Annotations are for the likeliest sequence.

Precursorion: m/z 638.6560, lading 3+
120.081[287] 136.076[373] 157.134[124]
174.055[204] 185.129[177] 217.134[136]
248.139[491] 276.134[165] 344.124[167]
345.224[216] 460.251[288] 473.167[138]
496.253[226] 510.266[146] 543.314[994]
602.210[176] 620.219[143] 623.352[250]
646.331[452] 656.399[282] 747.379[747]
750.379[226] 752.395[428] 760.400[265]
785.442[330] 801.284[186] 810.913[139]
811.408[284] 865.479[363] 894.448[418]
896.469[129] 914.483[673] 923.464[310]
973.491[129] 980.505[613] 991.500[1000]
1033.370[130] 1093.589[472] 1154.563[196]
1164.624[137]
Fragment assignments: {"345.224": "y_3", "460.251": "y_4", "646.331": "y_5", "747.379": "y_6", "894.448": "y_7", "991.500": "y_8", "496.253": "y_8++", "1154.563": "y_9", "276.134": "b_2", "760.400": "b_6", "923.464": "b_7", "973.491": "y_8-H2O", "810.913": "y_13-H2O++", "811.408": "y_13-NH3++", "248.139": "a_2", "120.081": "immonium F", "136.076": "immonium Y"}
Top hit: [+57.0215]-AFQDKLYPFTWDAVR
Conf.: low, 60%
Other contenders: none

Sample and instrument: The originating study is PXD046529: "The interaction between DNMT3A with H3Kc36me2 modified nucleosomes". Sample source (organism): Homo sapiens. Conditions of this sample: material: recombinant DNMT3A1 (1-427) in complex with H3Kc36me2 nucleosomes; treatment: EDC/sulfo-NHS cross-linking; extract: gel bands above DNMT3A1 1-427, tryptic digest. For digestion, trypsin was used. Run on Orbitrap Fusion Lumos.